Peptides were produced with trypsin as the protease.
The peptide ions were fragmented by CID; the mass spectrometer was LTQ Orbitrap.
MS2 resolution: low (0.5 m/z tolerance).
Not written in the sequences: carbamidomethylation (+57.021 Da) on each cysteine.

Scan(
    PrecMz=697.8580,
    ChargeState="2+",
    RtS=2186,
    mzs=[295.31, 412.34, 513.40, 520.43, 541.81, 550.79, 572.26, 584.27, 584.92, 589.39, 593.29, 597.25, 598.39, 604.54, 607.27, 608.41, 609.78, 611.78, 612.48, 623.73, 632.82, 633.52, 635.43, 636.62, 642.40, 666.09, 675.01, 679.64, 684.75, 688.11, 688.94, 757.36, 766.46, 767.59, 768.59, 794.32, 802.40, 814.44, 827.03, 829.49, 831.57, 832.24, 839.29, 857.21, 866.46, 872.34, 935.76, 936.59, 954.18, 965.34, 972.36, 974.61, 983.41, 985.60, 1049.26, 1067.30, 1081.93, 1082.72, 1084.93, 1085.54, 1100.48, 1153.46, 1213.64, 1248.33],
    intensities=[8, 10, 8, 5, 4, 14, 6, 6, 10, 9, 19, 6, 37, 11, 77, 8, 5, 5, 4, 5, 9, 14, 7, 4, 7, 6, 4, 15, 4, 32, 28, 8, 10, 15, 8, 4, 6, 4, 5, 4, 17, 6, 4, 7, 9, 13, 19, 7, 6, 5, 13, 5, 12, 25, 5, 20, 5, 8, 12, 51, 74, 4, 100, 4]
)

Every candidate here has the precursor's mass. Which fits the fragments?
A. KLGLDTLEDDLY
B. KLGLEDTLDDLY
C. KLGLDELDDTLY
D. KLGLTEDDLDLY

D; KLGLTEDDLDLY. For the b and y ions, the match counts are 10 for A, 11 for B, 8 for C and 13 for D.

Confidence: 99%
Ion assignments: 295.31 y2 | 412.34 b4 | 513.40 b5 | 550.79 b10++ | 607.27 b11++ | 642.40 b6 | 757.36 b7 | 872.34 b8 | 965.34 y8-H2O | 983.41 y8 | 985.60 b9 | 1082.72 b10-H2O | 1100.48 b10 | 1153.46 y10 | 1213.64 b11